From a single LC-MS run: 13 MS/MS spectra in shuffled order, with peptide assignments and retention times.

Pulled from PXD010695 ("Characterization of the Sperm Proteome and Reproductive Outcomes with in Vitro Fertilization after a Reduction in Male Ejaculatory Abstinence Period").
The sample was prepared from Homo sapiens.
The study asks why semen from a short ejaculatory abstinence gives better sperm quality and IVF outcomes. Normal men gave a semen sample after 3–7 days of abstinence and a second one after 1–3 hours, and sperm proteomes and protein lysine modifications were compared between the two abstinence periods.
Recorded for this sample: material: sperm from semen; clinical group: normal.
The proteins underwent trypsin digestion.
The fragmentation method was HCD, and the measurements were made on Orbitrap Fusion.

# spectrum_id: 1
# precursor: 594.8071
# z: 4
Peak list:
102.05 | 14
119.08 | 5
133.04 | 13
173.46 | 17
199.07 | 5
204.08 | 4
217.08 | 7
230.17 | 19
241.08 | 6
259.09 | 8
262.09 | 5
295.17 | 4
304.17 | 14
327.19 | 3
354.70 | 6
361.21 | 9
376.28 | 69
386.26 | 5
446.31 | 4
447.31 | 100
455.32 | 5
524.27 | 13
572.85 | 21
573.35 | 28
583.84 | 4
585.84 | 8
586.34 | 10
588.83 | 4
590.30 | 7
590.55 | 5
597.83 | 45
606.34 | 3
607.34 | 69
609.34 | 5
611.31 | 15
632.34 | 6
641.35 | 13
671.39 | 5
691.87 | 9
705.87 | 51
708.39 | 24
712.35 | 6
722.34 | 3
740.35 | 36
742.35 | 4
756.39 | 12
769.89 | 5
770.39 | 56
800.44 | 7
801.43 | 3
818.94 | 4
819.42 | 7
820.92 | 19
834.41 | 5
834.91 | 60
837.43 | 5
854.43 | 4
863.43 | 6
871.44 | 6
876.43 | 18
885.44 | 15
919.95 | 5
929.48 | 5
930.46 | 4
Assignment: [+229.1629]-MYSEPK[+229.1629]SEEETC[+57.0215]AK[+229.1629]
Match confidence: near certain, 99%
Other contenders: -
Ion assignments: E immonium (102.05), C(cam) immonium (133.04), SE-H2O internal (199.07), SE internal (217.08), whole tag (230.17), EE-H2O internal (241.08), EE internal (259.09), TC[+57.0215] internal (262.09), y3^2+ (304.17), y4^2+ (354.70), b1 (361.21), y1 (376.28), y2 (447.31), PK[+229.1629] internal (455.32), b2 (524.27), b6-H2O^2+ (588.83), precursor-H2O^4+ (590.30), precursor-NH3^4+ (590.55), b6^2+ (597.83), y3 (607.34), b3 (611.31), b7-H2O^2+ (632.34), b7^2+ (641.35), SEPK[+229.1629] internal (671.39), b8^2+ (705.87), y4 (708.39), a4 (712.35), b4-H2O (722.34), b4 (740.35), b9^2+ (770.39), PK[+229.1629]SEE internal (800.44), y10^2+ (818.94), y5-H2O (819.42), b10^2+ (834.91), y5 (837.43), b11-H2O^2+ (876.43), b11^2+ (885.44), PK[+229.1629]SEEE internal (929.48)
Recorded at 17.1 min

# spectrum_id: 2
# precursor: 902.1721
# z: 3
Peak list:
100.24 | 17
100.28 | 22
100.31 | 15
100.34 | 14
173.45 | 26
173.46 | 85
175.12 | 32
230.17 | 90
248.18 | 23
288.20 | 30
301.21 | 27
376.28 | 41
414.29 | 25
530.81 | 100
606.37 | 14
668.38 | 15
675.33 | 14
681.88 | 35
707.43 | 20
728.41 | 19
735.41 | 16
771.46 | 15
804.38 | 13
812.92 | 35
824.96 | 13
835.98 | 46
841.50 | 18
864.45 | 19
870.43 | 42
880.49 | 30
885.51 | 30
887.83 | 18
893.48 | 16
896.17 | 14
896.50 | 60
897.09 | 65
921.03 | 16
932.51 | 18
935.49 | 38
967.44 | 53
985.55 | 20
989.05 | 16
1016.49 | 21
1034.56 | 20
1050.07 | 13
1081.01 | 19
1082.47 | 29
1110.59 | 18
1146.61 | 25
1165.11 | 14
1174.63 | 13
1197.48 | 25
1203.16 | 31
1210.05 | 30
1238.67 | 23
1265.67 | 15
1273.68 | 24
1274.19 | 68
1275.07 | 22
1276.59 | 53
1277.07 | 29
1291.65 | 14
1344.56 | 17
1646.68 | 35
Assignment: [+229.1629]-ALANEISQK[+229.1629]QEVAEETEK[+229.1629]
Match confidence: near certain, 99%
Other contenders: -
Ion assignments: whole tag (230.17), b1 (301.21), y1 (376.28), b2 (414.29), y3 (606.37), b9^2+ (707.43), b5 (728.41), y4 (735.41), b10^2+ (771.46), y10^2+ (824.96), b11^2+ (835.98), b6 (841.50), y5 (864.45), b12^2+ (885.51), precursor-H2O^3+ (896.17), precursor-NH3^3+ (896.50), b13^2+ (921.03), y12^2+ (932.51), y6 (935.49), b14^2+ (985.55), y13^2+ (989.05), y7 (1034.56), b15^2+ (1050.07), y15^2+ (1110.59), b17^2+ (1165.11), y9 (1291.65)
Recorded at 24.3 min

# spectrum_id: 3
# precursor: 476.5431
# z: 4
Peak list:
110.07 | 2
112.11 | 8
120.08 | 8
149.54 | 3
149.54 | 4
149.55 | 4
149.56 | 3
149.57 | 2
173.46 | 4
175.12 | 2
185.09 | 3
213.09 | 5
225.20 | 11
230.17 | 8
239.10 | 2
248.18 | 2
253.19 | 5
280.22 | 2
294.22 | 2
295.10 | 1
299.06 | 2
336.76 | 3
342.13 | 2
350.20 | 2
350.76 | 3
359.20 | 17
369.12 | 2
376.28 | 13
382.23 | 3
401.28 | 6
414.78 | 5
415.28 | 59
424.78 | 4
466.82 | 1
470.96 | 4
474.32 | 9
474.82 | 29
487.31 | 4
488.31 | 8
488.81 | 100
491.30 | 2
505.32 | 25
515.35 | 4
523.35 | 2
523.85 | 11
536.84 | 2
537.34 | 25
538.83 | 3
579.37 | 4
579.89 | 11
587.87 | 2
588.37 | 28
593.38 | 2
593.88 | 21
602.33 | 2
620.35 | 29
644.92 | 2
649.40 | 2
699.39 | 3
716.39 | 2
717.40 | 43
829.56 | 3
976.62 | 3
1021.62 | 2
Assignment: [+229.1629]-K[+229.1629]IEFPLPDEK[+229.1629]
Match confidence: near certain, 99%
Other contenders: -
Ion assignments: F immonium (120.08), PD-CO internal (185.09), PD internal (213.09), whole tag (230.17), b1^2+ (294.22), PDE internal (342.13), y4-H2O^2+ (350.20), b2^2+ (350.76), y4^2+ (359.20), y1 (376.28), b3^2+ (415.28), y2-H2O (487.31), b4^2+ (488.81), y2 (505.32), b5^2+ (537.34), b6^2+ (593.88), y3-H2O (602.33), y3 (620.35), y4-H2O (699.39), y4 (717.40), b3 (829.56), b4 (976.62)
Recorded at 26.8 min

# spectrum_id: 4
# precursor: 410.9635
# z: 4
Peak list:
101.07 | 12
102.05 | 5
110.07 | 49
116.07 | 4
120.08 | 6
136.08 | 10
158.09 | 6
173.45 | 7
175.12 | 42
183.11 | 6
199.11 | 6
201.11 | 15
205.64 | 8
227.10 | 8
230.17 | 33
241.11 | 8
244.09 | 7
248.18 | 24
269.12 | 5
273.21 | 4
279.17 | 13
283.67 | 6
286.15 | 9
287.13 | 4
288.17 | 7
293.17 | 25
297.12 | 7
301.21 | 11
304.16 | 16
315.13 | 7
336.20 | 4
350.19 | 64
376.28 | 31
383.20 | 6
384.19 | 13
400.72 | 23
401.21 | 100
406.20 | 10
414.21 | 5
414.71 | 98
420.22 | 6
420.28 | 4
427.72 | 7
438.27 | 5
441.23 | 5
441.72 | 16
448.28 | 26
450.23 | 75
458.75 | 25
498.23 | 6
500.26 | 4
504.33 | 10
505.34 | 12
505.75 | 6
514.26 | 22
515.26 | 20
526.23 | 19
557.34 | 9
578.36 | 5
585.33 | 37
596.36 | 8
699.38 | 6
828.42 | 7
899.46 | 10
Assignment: [+229.1629]-AFHNEAQVNPER
Match confidence: near certain, 99%
Other contenders: -
Ion assignments: Q immonium (101.07), E immonium (102.05), H immonium (110.07), F immonium (120.08), y1-NH3 (158.09), y1 (175.12), PE-CO internal (199.11), y3^2+ (201.11), PE internal (227.10), whole tag (230.17), NE internal (244.09), a1 (273.21), y2-H2O (286.15), y2-NH3 (287.13), b3^2+ (293.17), NEA-H2O internal (297.12), b1 (301.21), y2 (304.16), NEA internal (315.13), b4^2+ (350.19), y3-H2O (383.20), y3-NH3 (384.19), y3 (401.21), b5-NH3^2+ (406.20), b5^2+ (414.71), a2 (420.28), b6-H2O^2+ (441.23), b6-NH3^2+ (441.72), b2 (448.28), b6^2+ (450.23), y4-NH3 (498.23), b7-NH3^2+ (505.75), b7^2+ (514.26), y4 (515.26), a3 (557.34), b3 (585.33), b4 (699.38), b5 (828.42), b6 (899.46)
Recorded at 13.1 min

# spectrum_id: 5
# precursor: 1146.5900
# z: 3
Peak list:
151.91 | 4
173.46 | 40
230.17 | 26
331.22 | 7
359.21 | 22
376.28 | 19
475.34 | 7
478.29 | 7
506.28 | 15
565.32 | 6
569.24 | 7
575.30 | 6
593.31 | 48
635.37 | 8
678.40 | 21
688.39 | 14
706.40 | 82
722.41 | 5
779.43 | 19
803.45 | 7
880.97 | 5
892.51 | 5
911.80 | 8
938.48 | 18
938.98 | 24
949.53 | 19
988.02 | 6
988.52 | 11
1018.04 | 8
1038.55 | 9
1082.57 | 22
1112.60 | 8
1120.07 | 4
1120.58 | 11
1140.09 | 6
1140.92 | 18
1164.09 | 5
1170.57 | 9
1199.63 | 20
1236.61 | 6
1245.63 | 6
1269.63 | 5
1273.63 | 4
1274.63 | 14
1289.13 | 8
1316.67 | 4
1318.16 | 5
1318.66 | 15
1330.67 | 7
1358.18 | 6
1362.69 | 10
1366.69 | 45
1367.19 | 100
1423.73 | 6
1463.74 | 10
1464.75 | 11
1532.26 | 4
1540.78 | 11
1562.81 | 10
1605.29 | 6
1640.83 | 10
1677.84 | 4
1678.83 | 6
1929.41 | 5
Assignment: [+229.1629]-EFSLPPC[+57.0215]VDEK[+229.1629]DVTYSYGLGSC[+57.0215]VK[+229.1629]
Match confidence: near certain, 99%
Other contenders: -
Ion assignments: whole tag (230.17), a1 (331.22), b1 (359.21), y1 (376.28), y2 (475.34), a2 (478.29), b2 (506.28), a3 (565.32), PPC[+57.0215]VD internal (569.24), b3-H2O (575.30), b3 (593.31), y3 (635.37), a4 (678.40), b4-H2O (688.39), b4 (706.40), y4 (722.41), y5 (779.43), b5 (803.45), b11^2+ (880.97), y6 (892.51), b12^2+ (938.48), b12^2+ M+1 (938.98), y7 (949.53), b13^2+ (988.02), b13^2+ M+1 (988.52), y14^2+ (1018.04), b14^2+ (1038.55), y15^2+ (1082.57), y8 (1112.60), b15^2+ (1120.07), b15^2+ M+1 (1120.58), y16^2+ (1140.09), precursor-NH3^3+ (1140.92), y9 (1199.63), b17-NH3^2+ (1236.61), y18^2+ (1269.63), b18^2+ (1273.63), b9 (1274.63), y19^2+ (1318.16), y19^2+ M+1 (1318.66), y20-NH3^2+ (1358.18), y10 (1362.69), y20^2+ (1366.69), y20^2+ M+1 (1367.19), y11 (1463.74), y11 M+1 (1464.75), y12 (1562.81), y13 (1677.84), y13 M+1 (1678.83)
Recorded at 30.8 min

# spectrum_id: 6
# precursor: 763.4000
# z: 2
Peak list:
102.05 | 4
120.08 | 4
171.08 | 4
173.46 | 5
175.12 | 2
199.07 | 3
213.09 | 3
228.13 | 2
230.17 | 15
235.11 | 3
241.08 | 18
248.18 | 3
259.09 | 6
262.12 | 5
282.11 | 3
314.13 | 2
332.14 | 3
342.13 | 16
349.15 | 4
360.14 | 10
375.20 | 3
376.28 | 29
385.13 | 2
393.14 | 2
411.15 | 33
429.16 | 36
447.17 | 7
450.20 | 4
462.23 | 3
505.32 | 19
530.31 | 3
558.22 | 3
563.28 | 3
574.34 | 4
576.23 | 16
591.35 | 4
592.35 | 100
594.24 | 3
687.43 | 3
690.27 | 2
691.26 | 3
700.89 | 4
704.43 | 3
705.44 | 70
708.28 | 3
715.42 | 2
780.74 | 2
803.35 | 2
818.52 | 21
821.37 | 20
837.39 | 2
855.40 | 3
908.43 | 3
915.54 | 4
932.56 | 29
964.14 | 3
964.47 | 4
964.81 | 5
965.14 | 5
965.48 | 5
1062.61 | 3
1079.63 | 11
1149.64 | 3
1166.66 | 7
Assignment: [+42.0106]-SETSFNLISEK[+229.1629]
Match confidence: near certain, 99%
Other contenders: -
Ion assignments: a1 (102.05), F immonium (120.08), NL internal (228.13), whole tag (230.17), SF internal (235.11), b2-H2O (241.08), b2 (259.09), FN internal (262.12), a3 (332.14), b3-H2O (342.13), SFN internal (349.15), b3 (360.14), FNL internal (375.20), y1 (376.28), b4-H2O (429.16), b4 (447.17), TSFN internal (450.20), SFNL internal (462.23), y2 (505.32), y3-H2O (574.34), b5-H2O (576.23), y3 (592.35), b5 (594.24), y4-H2O (687.43), b6-H2O (690.27), b6-NH3 (691.26), y4 (705.44), b6 (708.28), b7-H2O (803.35), y5 (818.52), b7 (821.37), y6-NH3 (915.54), y6 (932.56), y7-NH3 (1062.61), y7 (1079.63), y8-NH3 (1149.64), y8 (1166.66)
Recorded at 29.6 min

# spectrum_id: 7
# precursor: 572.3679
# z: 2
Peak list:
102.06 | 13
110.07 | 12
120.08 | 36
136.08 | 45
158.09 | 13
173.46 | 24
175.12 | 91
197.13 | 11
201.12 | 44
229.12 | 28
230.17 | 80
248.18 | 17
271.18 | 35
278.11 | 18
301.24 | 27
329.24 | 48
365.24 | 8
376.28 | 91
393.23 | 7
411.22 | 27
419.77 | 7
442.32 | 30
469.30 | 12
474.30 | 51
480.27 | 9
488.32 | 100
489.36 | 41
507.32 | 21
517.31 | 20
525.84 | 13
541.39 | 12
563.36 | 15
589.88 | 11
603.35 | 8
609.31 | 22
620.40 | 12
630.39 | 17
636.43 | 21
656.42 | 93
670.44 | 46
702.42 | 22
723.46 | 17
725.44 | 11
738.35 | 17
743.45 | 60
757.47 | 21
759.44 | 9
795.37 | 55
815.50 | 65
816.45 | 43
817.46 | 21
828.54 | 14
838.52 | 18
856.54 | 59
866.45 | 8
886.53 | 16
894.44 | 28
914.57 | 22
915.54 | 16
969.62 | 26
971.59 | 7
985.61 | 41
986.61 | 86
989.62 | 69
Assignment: [+229.1629]-VLIDSVLR
Match confidence: near certain, 99%
Other contenders: -
Ion assignments: y1-NH3 (158.09), y1 (175.12), whole tag (230.17), y2-NH3 (271.18), a1 (301.24), b1 (329.24), b2 (442.32), y4 (474.30), precursor-H2O^2+ (563.36), b4 (670.44), y6 (702.42), b5 (757.47), y7 (815.50), a6 (828.54), b6-H2O (838.52), b6 (856.54), b7 (969.62)
Recorded at 30.1 min

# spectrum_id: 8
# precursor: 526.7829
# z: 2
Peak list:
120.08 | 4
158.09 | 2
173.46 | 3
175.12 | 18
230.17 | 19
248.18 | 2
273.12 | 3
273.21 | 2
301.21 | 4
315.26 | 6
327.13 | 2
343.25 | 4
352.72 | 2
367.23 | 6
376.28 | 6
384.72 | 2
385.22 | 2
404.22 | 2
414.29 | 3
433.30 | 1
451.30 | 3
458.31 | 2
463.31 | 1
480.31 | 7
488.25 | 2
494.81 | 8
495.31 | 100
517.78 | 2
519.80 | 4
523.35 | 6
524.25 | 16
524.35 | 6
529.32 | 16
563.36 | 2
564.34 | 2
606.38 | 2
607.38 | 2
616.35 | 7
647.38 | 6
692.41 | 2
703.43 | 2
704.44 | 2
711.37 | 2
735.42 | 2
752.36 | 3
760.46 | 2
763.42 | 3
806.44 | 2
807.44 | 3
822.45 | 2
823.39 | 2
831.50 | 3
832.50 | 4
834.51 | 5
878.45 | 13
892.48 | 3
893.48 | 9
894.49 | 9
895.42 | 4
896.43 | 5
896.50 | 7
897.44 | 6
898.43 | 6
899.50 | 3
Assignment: [+229.1629]-AIDSFDR
Match confidence: near certain, 99%
Other contenders: -
Ion assignments: F immonium (120.08), y1-NH3 (158.09), y1 (175.12), whole tag (230.17), y2-NH3 (273.12), a1 (273.21), b1 (301.21), b2 (414.29), precursor-H2O^2+ (517.78), y4 (524.25), b3 (529.32), b4 (616.35), a5 (735.42), y6 (752.36), b5 (763.42), b6 (878.45)
Recorded at 19.0 min

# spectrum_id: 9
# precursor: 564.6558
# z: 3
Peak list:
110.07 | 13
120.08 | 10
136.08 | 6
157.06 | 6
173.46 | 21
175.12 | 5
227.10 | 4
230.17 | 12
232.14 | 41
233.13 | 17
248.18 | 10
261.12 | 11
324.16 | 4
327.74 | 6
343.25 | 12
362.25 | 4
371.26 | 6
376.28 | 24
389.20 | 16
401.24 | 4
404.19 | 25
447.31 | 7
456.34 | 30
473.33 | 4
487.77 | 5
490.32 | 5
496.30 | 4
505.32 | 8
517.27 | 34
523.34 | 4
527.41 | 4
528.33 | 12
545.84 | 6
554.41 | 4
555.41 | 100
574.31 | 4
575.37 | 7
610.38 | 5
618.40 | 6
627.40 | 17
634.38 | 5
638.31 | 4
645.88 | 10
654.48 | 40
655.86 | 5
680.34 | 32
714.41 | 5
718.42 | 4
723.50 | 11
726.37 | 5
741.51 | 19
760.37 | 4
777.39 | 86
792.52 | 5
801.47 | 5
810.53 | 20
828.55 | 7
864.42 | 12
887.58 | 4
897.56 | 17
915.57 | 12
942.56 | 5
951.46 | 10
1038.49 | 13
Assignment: [+229.1629]-LLVVSSSPYLGDGR
Match confidence: near certain, 99%
Other contenders: -
Ion assignments: Y immonium (136.08), y1 (175.12), whole tag (230.17), y2 (232.14), PY-CO internal (233.13), PY internal (261.12), b1 (343.25), y7^2+ (389.20), y4 (404.19), b2 (456.34), y5 (517.27), a3 (527.41), b3 (555.41), b4 (654.48), y6 (680.34), b5-H2O (723.50), b5 (741.51), y7-NH3 (760.37), y7 (777.39), b6-H2O (810.53), b6 (828.55), y8 (864.42), a7 (887.58), b7-H2O (897.56), b7 (915.57), y9 (951.46), y10 (1038.49)
Recorded at 29.1 min

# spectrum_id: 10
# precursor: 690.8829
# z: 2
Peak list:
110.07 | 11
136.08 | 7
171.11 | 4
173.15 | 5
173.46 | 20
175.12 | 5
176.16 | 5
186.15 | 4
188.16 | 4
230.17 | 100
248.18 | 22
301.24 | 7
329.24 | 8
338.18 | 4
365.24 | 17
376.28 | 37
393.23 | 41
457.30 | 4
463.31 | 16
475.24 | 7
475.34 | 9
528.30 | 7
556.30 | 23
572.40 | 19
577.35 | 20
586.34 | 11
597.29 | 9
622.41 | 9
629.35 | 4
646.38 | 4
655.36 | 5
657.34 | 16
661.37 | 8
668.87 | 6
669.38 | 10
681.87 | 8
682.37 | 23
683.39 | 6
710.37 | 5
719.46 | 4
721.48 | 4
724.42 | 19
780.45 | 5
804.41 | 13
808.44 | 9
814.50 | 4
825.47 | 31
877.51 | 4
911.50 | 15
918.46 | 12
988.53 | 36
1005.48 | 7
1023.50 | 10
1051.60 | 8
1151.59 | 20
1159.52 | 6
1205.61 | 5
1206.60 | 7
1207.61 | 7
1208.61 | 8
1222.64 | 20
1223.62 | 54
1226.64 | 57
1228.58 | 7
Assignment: [+229.1629]-YYTFNSK[+229.1629]
Match confidence: near certain, 99%
Other contenders: -
Ion assignments: Y immonium (136.08), whole tag (230.17), a1 (365.24), y1 (376.28), b1 (393.23), y2 (463.31), a2 (528.30), b2 (556.30), y3 (577.35), a3 (629.35), b3 (657.34), precursor-H2O^2+ (681.87), precursor-NH3^2+ (682.37), y4 (724.42), b4 (804.41), y5-NH3 (808.44), y5 (825.47), b5 (918.46), y6 (988.53), b6 (1005.48)
Recorded at 22.5 min

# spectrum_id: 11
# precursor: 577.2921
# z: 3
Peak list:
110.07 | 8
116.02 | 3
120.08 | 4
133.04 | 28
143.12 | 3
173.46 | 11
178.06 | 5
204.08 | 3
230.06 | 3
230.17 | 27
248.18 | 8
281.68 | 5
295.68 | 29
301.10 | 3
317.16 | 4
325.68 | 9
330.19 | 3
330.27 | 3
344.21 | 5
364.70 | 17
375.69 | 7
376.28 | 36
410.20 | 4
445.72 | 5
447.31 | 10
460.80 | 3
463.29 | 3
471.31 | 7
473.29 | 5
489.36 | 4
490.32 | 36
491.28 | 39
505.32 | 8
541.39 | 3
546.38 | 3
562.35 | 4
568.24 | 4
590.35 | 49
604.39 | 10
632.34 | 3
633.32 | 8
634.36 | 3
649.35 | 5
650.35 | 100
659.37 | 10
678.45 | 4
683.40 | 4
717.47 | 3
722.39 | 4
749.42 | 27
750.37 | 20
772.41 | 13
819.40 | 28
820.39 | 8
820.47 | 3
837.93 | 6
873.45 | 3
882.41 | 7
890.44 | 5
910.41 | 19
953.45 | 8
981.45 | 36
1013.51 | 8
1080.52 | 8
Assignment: [+229.1629]-NFVC[+57.0215]C[+57.0215]AVC[+57.0215]NK[+229.1629]
Match confidence: near certain, 99%
Other contenders: -
Ion assignments: F immonium (120.08), C(cam) immonium (133.04), whole tag (230.17), y3-NH3^2+ (317.16), y3^2+ (325.68), b1 (344.21), y1 (376.28), a2 (463.29), y2-NH3 (473.29), y2 (490.32), b2 (491.28), a3 (562.35), b3 (590.35), y3-H2O (632.34), y3-NH3 (633.32), y3 (650.35), y4 (749.42), a5 (882.41), b5 (910.41), a6 (953.45), b6 (981.45), b7 (1080.52)
Recorded at 22.2 min

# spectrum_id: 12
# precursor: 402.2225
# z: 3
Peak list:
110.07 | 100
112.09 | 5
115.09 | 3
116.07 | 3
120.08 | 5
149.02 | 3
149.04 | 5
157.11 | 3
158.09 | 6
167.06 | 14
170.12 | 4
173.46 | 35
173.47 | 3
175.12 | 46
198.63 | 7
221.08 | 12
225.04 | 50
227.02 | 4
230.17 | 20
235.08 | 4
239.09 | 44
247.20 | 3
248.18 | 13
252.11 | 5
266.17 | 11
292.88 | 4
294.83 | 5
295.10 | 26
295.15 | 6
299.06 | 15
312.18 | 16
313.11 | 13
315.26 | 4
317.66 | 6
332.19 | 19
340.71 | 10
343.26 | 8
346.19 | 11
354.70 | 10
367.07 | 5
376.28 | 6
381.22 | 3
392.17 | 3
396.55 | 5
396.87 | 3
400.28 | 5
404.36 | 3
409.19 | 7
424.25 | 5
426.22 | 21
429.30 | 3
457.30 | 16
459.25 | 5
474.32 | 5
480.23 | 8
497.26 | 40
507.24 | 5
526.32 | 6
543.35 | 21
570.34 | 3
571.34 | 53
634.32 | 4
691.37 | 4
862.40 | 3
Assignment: [+229.1629]-LGGNHANHR
Match confidence: near certain, 99%
Other contenders: -
Ion assignments: H immonium (110.07), R-NH3 immonium (112.09), y1-H2O (157.11), y1-NH3 (158.09), y1 (175.12), whole tag (230.17), NH internal (252.11), y2-NH3 (295.15), y2 (312.18), a1 (315.26), y5^2+ (317.66), b1 (343.26), b5-NH3^2+ (346.19), b5^2+ (354.70), b6-H2O^2+ (381.22), precursor-NH3^3+ (396.55), b2 (400.28), y3-NH3 (409.19), y3 (426.22), a3 (429.30), b3 (457.30), y4-NH3 (480.23), y4 (497.26), a4 (543.35), b4 (571.34), y5 (634.32), b5-NH3 (691.37), y8 (862.40)
Recorded at 6.4 min

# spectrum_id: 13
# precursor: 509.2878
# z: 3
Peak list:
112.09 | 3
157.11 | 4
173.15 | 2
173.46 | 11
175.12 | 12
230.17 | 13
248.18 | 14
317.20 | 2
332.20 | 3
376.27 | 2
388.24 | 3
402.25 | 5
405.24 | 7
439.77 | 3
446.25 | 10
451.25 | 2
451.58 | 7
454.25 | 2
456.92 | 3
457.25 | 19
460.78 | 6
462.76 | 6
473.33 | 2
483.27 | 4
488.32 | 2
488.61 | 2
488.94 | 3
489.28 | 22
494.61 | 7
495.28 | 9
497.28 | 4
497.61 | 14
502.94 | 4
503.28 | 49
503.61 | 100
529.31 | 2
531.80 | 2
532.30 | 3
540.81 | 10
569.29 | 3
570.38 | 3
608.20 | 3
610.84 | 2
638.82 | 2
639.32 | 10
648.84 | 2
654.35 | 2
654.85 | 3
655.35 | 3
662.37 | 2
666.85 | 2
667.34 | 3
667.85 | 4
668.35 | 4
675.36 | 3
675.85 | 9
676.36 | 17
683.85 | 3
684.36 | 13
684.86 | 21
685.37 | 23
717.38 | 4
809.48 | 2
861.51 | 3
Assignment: [+229.1629]-TDRDK[+229.1629]YNR
Match confidence: near certain, 98%
Other contenders: -
Ion assignments: R-NH3 immonium (112.09), y1-H2O (157.11), y1 (175.12), whole tag (230.17), y4^2+ (405.24), b2 (446.25), y5-NH3^2+ (454.25), y5^2+ (462.76), precursor-H2O^3+ (503.28), precursor-NH3^3+ (503.61), b5-NH3^2+ (529.31), y6-H2O^2+ (531.80), y6-NH3^2+ (532.30), y6^2+ (540.81), b6-NH3^2+ (610.84), b7-NH3^2+ (667.85), b7-NH3^2+ M+1 (668.35), b4 (717.38), y4 (809.48)
Recorded at 8.7 min